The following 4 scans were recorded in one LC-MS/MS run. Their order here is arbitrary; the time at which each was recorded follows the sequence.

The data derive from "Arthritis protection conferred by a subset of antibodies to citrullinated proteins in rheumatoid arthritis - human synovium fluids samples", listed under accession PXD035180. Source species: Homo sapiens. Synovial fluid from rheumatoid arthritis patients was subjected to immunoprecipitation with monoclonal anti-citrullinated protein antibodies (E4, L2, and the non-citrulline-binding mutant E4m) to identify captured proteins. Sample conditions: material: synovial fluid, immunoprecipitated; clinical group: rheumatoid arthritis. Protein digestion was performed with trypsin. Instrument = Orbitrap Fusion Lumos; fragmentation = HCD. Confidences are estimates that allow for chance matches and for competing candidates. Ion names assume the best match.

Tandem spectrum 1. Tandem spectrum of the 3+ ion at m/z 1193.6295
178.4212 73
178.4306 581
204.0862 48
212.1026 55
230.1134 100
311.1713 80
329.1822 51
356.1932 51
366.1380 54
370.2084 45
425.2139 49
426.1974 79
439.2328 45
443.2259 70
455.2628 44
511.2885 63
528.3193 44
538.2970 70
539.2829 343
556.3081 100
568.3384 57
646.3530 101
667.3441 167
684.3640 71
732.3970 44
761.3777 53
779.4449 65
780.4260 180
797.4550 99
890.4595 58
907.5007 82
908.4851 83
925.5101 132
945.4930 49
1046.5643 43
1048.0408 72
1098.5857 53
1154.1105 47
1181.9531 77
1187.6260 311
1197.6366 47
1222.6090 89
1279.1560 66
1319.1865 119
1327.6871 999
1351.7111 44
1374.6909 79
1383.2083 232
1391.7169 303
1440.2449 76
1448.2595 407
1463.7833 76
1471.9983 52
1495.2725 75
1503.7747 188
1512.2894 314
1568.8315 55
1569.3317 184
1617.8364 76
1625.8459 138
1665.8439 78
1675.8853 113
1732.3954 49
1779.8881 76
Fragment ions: 212.1026 -> b2-H2O, 230.1134 -> b2, 311.1713 -> b3-H2O, 329.1822 -> b3, 356.1932 -> int(NLQ), 370.2084 -> int(QLQ), 425.2139 -> b4-H2O, 426.1974 -> b4-NH3, 443.2259 -> b4, 455.2628 -> int(VNLQ), 538.2970 -> b5-H2O, 539.2829 -> b5-NH3, 556.3081 -> b5, 646.3530 -> y6, 667.3441 -> b6-NH3, 684.3640 -> b6, 732.3970 -> y13++, 761.3777 -> y7, 779.4449 -> b7-H2O, 780.4260 -> b7-NH3, 797.4550 -> b7, 907.5007 -> b8-H2O, 908.4851 -> b8-NH3, 925.5101 -> b8, 945.4930 -> y9, 1048.0408 -> y19++, 1154.1105 -> y21++, 1187.6260 -> precursor-H2O+++, 1197.6366 -> y22++, 1222.6090 -> y11, 1279.1560 -> y23++, 1319.1865 -> y24-NH3++, 1327.6871 -> y24++, 1383.2083 -> y25-NH3++, 1391.7169 -> y25++, 1448.2595 -> y26++, 1463.7833 -> y13, 1503.7747 -> y27-NH3++, 1512.2894 -> y27++, 1568.8315 -> y28++, 1569.3317 -> y28++ M+1, 1625.8459 -> y29++, 1665.8439 -> y15, 1779.8881 -> y16
Rank 1: QTVNLQLQPYSLVTTLNSDLKYNALDLTNNGK - 0.99
Recorded at 95.3 min

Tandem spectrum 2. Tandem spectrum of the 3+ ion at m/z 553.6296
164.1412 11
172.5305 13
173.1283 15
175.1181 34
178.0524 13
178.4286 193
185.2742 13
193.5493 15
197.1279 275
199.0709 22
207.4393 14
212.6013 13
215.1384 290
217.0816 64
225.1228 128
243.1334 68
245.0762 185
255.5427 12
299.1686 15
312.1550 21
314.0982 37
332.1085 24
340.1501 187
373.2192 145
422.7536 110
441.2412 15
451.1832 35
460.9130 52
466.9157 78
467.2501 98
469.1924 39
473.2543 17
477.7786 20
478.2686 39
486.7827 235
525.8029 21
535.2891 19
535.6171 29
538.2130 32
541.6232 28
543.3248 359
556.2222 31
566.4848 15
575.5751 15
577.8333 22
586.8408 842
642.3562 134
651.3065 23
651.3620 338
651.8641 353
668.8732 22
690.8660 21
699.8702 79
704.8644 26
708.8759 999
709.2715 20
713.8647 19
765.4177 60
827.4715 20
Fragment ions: 175.1181 -> y1, 199.0709 -> int(ES-H2O), 215.1384 -> a2, 217.0816 -> int(ES), 225.1228 -> b2-H2O, 243.1334 -> b2, 245.0762 -> int(DE), 299.1686 -> int(QVA), 314.0982 -> int(DES-H2O), 332.1085 -> int(DES), 340.1501 -> b3-H2O, 373.2192 -> y6++, 422.7536 -> y7++, 469.1924 -> b4-H2O, 477.7786 -> y8-H2O++, 478.2686 -> y8-NH3++, 486.7827 -> y8++, 543.3248 -> y9++, 556.2222 -> b5-H2O, 577.8333 -> y10-H2O++, 586.8408 -> y10++, 642.3562 -> y11-H2O++, 651.3620 -> y11++, 651.8641 -> y11++ M+1, 699.8702 -> y12-H2O++, 708.8759 -> y12++, 765.4177 -> y13++, 827.4715 -> y7-NH3
Rank 1: ELDESLQVAERLTR - 0.99
Recorded at 59.3 min

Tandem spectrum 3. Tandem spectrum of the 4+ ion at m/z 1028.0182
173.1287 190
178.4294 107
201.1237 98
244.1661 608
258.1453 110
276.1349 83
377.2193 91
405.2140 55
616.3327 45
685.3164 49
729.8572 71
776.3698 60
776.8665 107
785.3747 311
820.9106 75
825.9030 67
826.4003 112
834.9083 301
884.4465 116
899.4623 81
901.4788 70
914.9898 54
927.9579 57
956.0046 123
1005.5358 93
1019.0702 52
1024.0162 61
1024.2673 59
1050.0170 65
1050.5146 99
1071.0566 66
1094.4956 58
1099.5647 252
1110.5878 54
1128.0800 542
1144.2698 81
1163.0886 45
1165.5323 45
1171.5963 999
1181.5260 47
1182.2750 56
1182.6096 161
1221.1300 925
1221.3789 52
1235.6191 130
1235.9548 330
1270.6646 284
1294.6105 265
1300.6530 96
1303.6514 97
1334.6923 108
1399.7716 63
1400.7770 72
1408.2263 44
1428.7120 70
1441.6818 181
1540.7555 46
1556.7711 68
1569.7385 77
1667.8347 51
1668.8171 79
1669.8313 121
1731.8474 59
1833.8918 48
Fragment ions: 173.1287 -> a2, 201.1237 -> b2, 244.1661 -> y2, 258.1453 -> b3, 276.1349 -> int(FQ), 377.2193 -> a4, 405.2140 -> b4, 616.3327 -> y5, 776.3698 -> b14-H2O++, 776.8665 -> b14-NH3++, 785.3747 -> b14++, 825.9030 -> b15-H2O++, 826.4003 -> b15-NH3++, 834.9083 -> b15++, 884.4465 -> b16++, 899.4623 -> y15++, 901.4788 -> y7, 927.9579 -> b17++, 956.0046 -> y16++, 1005.5358 -> y17++, 1071.0566 -> y18++, 1099.5647 -> y19++, 1110.5878 -> y9-H2O, 1128.0800 -> y20++, 1163.0886 -> y21-NH3++, 1171.5963 -> y21++, 1181.5260 -> b11, 1182.2750 -> y32+++, 1182.6096 -> y32+++ M+1, 1221.1300 -> y22++, 1235.6191 -> y33+++, 1235.9548 -> y33+++ M+1, 1270.6646 -> y23++, 1294.6105 -> b12, 1300.6530 -> y11, 1303.6514 -> y35+++, 1334.6923 -> y24++, 1408.2263 -> y25++, 1428.7120 -> y12, 1441.6818 -> b13, 1556.7711 -> y13, 1569.7385 -> b14, 1668.8171 -> b15, 1669.8313 -> b15 M+1
Rank 1: SLGFC[Carbamidomethyl]DTTNKGLFQVVSGGMVLQLQQGDQVWVEKDPK - 0.99
Recorded at 91.7 min

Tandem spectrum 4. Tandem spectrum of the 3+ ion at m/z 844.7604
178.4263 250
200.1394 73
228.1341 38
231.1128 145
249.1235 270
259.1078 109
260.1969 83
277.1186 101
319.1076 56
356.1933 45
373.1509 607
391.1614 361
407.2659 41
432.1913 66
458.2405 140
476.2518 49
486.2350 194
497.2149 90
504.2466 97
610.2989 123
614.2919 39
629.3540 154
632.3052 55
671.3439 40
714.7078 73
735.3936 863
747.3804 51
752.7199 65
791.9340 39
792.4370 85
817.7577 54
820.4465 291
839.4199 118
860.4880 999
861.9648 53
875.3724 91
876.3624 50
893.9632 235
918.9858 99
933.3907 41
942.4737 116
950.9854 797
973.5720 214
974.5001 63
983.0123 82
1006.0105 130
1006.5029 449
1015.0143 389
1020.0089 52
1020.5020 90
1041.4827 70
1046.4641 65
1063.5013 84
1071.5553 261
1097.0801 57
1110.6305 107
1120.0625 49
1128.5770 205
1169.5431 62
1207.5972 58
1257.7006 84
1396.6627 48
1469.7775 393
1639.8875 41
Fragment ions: 200.1394 -> int(NL-CO), 228.1341 -> int(NL), 249.1235 -> a2, 259.1078 -> b2-H2O, 260.1969 -> y2, 277.1186 -> b2, 319.1076 -> int(NM[Oxidation]G), 356.1933 -> int(NLQ), 373.1509 -> b3-H2O, 391.1614 -> b3, 407.2659 -> y3, 432.1913 -> int(NM[Oxidation]GL), 476.2518 -> a4, 486.2350 -> b4-H2O, 497.2149 -> int(PDFH), 504.2466 -> b4, 610.2989 -> int(PDFHI), 614.2919 -> b5-H2O, 629.3540 -> y10++, 632.3052 -> b5, 714.7078 -> y18+++, 735.3936 -> y12++, 752.7199 -> y19+++, 791.9340 -> y13++, 820.4465 -> y14++, 860.4880 -> y7, 861.9648 -> y15-CH4SO++, 875.3724 -> b7-H2O, 876.3624 -> b7-NH3, 893.9632 -> y15++, 918.9858 -> y16-CH4SO++, 942.4737 -> y16-NH3++, 950.9854 -> y16++, 973.5720 -> y8, 983.0123 -> y17-CH4SO++, 1006.0105 -> y17-H2O++, 1006.5029 -> y17-NH3++, 1015.0143 -> y17++, 1046.4641 -> b9-NH3, 1071.5553 -> y18++, 1110.6305 -> y9, 1120.0625 -> y19-NH3++, 1128.5770 -> y19++, 1257.7006 -> y10, 1469.7775 -> y12, 1639.8875 -> y14
Rank 1: EFNLQNM[Oxidation]GLPDFHIPENLFLK - 0.99
Recorded at 94.6 min